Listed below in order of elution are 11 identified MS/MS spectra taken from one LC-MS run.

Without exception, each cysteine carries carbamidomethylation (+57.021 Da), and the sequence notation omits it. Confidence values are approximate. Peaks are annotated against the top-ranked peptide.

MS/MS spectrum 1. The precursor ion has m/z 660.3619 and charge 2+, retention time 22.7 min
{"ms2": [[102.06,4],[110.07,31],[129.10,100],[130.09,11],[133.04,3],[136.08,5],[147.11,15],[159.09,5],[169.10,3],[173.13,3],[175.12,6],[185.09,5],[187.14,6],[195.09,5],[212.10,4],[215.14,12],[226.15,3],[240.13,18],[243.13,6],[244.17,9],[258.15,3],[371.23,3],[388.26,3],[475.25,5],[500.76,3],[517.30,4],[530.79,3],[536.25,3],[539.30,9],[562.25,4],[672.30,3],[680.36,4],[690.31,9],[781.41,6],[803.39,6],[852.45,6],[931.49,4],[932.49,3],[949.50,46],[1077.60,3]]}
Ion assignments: [(147.11, "y1"), (388.26, "y3"), (517.30, "y4"), (680.36, "y5"), (781.41, "y6"), (852.45, "y7"), (949.50, "y8"), (475.25, "y8++"), (1077.60, "y9"), (539.30, "y9++"), (243.13, "b2"), (371.23, "b3"), (932.49, "b8"), (129.10, "y1-H2O"), (130.09, "y1-NH3"), (931.49, "y8-H2O"), (530.79, "y9-NH3++"), (215.14, "a2"), (562.25, "internal-PATYE"), (690.31, "internal-PATYEQ"), (102.06, "imm. E"), (136.08, "imm. Y")]
Proposed peptides:
#1 LEKPATYEQIK	99%

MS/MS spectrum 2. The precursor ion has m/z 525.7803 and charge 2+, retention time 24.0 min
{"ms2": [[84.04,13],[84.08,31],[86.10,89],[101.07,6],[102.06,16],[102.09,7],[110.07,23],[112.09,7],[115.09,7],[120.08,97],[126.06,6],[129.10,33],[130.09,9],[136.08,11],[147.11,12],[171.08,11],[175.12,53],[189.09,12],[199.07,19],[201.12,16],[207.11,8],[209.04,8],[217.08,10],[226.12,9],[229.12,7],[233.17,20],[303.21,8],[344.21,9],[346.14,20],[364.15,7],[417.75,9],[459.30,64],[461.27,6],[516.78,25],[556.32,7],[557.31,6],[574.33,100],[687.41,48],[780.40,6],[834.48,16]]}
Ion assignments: [(175.12, "y1"), (303.21, "y2"), (459.30, "y4"), (574.33, "y5"), (687.41, "y6"), (344.21, "y6++"), (834.48, "y7"), (417.75, "y7++"), (461.27, "y8++"), (217.08, "b2"), (364.15, "b3"), (556.32, "y5-H2O"), (557.31, "y5-NH3"), (199.07, "b2-H2O"), (346.14, "b3-H2O"), (102.06, "a1"), (189.09, "a2"), (516.78, "precursor-H2O++"), (201.12, "internal-ID-CO"), (229.12, "internal-ID"), (84.04, "imm. E-H2O"), (84.08, "imm. K-NH3"), (86.10, "imm. L/I"), (112.09, "imm. R-NH3"), (120.08, "imm. F")]
Proposed peptides:
#1 ESFIDGVKR	99%

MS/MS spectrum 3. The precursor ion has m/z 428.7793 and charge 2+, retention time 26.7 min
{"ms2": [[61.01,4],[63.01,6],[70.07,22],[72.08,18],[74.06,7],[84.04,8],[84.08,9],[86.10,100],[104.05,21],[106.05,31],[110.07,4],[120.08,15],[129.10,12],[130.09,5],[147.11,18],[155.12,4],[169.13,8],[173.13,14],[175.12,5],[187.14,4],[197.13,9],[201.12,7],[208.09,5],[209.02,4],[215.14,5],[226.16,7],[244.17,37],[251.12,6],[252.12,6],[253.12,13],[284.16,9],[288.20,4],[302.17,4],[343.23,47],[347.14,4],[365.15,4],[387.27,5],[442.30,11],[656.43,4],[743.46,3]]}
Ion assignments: [(147.11, "y1"), (343.23, "y3"), (442.30, "y4"), (656.43, "y6"), (743.46, "y7"), (201.12, "b2"), (302.17, "b3"), (129.10, "y1-H2O"), (130.09, "y1-NH3"), (284.16, "b3-H2O"), (173.13, "a2"), (169.13, "internal-VP-CO"), (187.14, "internal-TI-CO"), (197.13, "internal-VP"), (215.14, "internal-TI"), (70.07, "imm. P"), (72.08, "imm. V"), (74.06, "imm. T"), (84.08, "imm. K-NH3"), (86.10, "imm. L/I")]
Proposed peptides:
#1 LSTIVPVK	98%

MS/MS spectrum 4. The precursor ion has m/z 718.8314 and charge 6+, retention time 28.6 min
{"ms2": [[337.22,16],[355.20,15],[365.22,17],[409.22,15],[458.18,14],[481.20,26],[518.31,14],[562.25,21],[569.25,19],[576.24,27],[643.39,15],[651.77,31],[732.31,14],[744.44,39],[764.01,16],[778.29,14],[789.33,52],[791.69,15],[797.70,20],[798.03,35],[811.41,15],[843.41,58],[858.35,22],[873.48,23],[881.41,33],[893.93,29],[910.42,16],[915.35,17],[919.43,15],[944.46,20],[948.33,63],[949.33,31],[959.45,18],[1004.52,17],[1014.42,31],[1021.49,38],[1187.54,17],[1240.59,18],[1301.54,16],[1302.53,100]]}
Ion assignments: [(409.22, "y3"), (569.25, "y4"), (732.31, "y5"), (789.33, "y6"), (959.45, "y16++"), (481.20, "b4"), (778.29, "b6"), (915.35, "b7"), (458.18, "b7++"), (1014.42, "b8"), (576.24, "b9++"), (764.01, "b20+++"), (797.70, "b21+++"), (881.41, "b24+++"), (1187.54, "b21-NH3++"), (355.20, "internal-PEK"), (365.22, "internal-PPVA"), (518.31, "internal-PGIHI"), (798.03, "b21+++ 13C")]
Proposed peptides:
#1 HVEDHCHVHPDADGYRPPVATPPGIHIPEKCGYCSFR	90%

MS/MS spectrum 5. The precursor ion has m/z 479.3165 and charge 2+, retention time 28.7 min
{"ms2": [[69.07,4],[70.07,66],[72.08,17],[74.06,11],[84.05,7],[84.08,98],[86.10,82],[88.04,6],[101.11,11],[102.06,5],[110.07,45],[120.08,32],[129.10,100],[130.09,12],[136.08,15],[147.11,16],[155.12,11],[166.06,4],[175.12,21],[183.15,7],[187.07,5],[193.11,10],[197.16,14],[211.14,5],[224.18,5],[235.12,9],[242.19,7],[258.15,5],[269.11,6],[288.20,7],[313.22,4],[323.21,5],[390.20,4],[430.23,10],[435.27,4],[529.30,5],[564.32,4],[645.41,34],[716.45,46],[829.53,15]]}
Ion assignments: [(175.12, "y1"), (435.27, "y3"), (645.41, "y5"), (323.21, "y5++"), (716.45, "y6"), (829.53, "y7"), (242.19, "b2"), (313.22, "b3"), (224.18, "b2-H2O"), (101.11, "a1"), (183.15, "internal-PI-CO"), (211.14, "internal-PI"), (70.07, "imm. P"), (84.08, "imm. K-NH3"), (86.10, "imm. L/I"), (120.08, "imm. F")]
Proposed peptides:
#1 KIAPILFR	99%

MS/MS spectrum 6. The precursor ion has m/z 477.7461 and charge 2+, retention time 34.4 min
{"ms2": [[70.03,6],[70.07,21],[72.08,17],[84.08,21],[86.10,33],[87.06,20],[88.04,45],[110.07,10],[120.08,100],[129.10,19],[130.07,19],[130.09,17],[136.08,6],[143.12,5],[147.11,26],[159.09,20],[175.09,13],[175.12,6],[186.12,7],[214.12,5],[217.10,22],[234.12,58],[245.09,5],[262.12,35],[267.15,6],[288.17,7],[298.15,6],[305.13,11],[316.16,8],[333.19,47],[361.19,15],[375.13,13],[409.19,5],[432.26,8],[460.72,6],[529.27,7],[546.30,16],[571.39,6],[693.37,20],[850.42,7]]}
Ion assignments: [(147.11, "y1"), (333.19, "y2"), (432.26, "y3"), (546.30, "y4"), (693.37, "y5"), (262.12, "b2"), (409.19, "b3"), (129.10, "y1-H2O"), (130.09, "y1-NH3"), (316.16, "y2-NH3"), (529.27, "y4-NH3"), (245.09, "b2-NH3"), (87.06, "a1"), (234.12, "a2"), (186.12, "internal-NV-CO"), (214.12, "internal-NV"), (361.19, "internal-FNV"), (72.08, "imm. V"), (84.08, "imm. K-NH3"), (120.08, "imm. F"), (159.09, "imm. W")]
Proposed peptides:
#1 NFFNVWK	99%

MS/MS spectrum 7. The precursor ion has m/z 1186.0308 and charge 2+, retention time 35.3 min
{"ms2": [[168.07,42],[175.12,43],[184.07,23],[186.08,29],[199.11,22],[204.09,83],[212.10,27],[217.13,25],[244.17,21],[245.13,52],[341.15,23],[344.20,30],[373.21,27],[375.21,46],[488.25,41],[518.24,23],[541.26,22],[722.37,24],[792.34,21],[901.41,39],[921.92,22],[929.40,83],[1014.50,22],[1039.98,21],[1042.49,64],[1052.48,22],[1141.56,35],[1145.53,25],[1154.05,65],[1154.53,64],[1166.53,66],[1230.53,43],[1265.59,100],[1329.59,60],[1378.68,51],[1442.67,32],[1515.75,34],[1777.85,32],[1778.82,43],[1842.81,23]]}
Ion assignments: [(175.12, "y1"), (1230.53, "y10"), (1329.59, "y11"), (1442.67, "y12"), (792.34, "b7"), (929.40, "b8"), (1042.49, "b9"), (1141.56, "b10"), (488.25, "y4-CH4SO"), (1052.48, "y9-CH4SO"), (1166.53, "y10-CH4SO"), (1265.59, "y11-CH4SO"), (1378.68, "y12-CH4SO"), (1515.75, "y13-CH4SO"), (901.41, "b16-H2O++"), (1154.05, "precursor-CH4SO++")]
Proposed peptides:
#1 LDFASEEHIVNCGLAYTM(ox)ER	90%

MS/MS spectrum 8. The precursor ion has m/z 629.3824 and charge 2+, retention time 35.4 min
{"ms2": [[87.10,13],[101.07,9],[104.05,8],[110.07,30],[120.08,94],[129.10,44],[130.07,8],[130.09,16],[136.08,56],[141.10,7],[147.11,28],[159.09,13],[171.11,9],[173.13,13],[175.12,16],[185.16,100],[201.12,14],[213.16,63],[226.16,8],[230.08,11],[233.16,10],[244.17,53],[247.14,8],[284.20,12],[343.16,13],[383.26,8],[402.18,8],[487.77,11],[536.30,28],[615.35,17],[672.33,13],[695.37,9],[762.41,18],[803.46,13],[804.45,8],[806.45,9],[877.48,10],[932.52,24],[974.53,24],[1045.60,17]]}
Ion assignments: [(147.11, "y1"), (244.17, "y2"), (615.35, "y6"), (762.41, "y7"), (932.52, "y9"), (1045.60, "y10"), (213.16, "b2"), (383.26, "b4"), (129.10, "y1-H2O"), (130.09, "y1-NH3"), (226.16, "y2-H2O"), (185.16, "a2"), (171.11, "internal-IG"), (173.13, "internal-TV-CO"), (201.12, "internal-TV"), (284.20, "internal-IGL"), (120.08, "imm. F")]
Proposed peptides:
#1 IVIGLFGNTVPK	99%

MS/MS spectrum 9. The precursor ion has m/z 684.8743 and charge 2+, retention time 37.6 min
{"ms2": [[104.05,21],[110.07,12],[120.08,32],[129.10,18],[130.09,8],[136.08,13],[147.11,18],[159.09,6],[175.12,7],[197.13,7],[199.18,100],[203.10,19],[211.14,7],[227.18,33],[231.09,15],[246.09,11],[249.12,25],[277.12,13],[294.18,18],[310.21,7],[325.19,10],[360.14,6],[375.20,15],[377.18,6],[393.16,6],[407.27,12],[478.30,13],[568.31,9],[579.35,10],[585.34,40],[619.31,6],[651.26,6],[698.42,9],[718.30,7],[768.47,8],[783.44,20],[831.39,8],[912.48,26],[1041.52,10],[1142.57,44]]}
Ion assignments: [(147.11, "y1"), (294.18, "y2"), (407.27, "y3"), (478.30, "y4"), (579.35, "y5"), (783.44, "y7"), (912.48, "y8"), (1041.52, "y9"), (1142.57, "y10"), (227.18, "b2"), (129.10, "y1-H2O"), (130.09, "y1-NH3"), (310.21, "b3-H2O"), (199.18, "a2"), (249.12, "internal-FT"), (360.14, "internal-TEE"), (377.18, "internal-GFTA"), (120.08, "imm. F")]
Proposed peptides:
#1 IITEEGFTALFK	99%

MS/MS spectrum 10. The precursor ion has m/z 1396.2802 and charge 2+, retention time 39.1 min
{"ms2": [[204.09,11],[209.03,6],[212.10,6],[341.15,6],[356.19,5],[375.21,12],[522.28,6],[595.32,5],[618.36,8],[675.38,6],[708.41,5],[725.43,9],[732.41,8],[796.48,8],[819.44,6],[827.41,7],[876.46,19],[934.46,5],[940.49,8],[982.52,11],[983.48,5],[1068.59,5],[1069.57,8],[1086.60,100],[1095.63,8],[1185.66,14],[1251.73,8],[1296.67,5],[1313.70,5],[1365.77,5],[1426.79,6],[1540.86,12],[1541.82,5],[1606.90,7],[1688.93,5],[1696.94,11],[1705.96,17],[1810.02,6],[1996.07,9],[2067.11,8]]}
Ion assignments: [(618.36, "y5"), (675.38, "y6"), (732.41, "y7"), (819.44, "y8"), (876.46, "y9"), (1086.60, "y11"), (1185.66, "y12"), (1313.70, "y13"), (1426.79, "y14"), (1540.86, "y15"), (1696.94, "y17"), (1810.02, "y18"), (1996.07, "y20"), (2067.11, "y21"), (725.43, "b6"), (796.48, "b7"), (982.52, "b9"), (1095.63, "b10"), (1365.77, "b13"), (1606.90, "b15"), (1705.96, "b16"), (1068.59, "y11-H2O"), (1069.57, "y11-NH3"), (1296.67, "y13-NH3"), (595.32, "b5-NH3"), (708.41, "b6-NH3"), (1688.93, "b16-NH3"), (212.10, "internal-GGP"), (356.19, "internal-LQN")]
Proposed peptides:
#1 KQLQNIAGELGVNLQVPIGSGGPFNIK	99%

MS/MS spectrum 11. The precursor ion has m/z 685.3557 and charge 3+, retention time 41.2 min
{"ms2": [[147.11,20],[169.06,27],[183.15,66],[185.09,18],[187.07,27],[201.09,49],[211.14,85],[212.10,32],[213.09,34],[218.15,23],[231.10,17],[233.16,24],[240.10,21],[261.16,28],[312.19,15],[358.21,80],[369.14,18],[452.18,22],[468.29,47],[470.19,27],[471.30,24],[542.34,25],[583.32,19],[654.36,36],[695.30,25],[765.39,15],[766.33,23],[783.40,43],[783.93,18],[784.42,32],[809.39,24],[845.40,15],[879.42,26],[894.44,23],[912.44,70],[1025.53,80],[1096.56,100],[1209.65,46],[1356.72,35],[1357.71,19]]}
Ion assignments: [(147.11, "y1"), (218.15, "y2"), (468.29, "y4"), (583.32, "y5"), (654.36, "y6"), (783.40, "y7"), (912.44, "y8"), (1025.53, "y9"), (1096.56, "y10"), (1209.65, "y11"), (1356.72, "y12"), (783.93, "y14++"), (187.07, "b2"), (845.40, "b8"), (765.39, "y7-H2O"), (894.44, "y8-H2O"), (169.06, "b2-H2O"), (240.10, "b3-H2O"), (369.14, "b4-H2O"), (470.19, "b5-H2O"), (183.15, "internal-PL-CO"), (201.09, "internal-AE"), (211.14, "internal-PL"), (213.09, "internal-ET-H2O"), (231.10, "internal-ET"), (233.16, "internal-LF-CO"), (261.16, "internal-LF"), (312.19, "internal-TPL"), (358.21, "internal-PLF"), (471.30, "internal-PLFL"), (542.34, "internal-PLFLA")]
Proposed peptides:
#1 EGAETPLFLALEEADHLAK	99%

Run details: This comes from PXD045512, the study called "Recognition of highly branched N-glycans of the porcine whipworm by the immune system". The sample material stems from Trichuris suis. The digestion used trypsin. Source instrument: Q Exactive.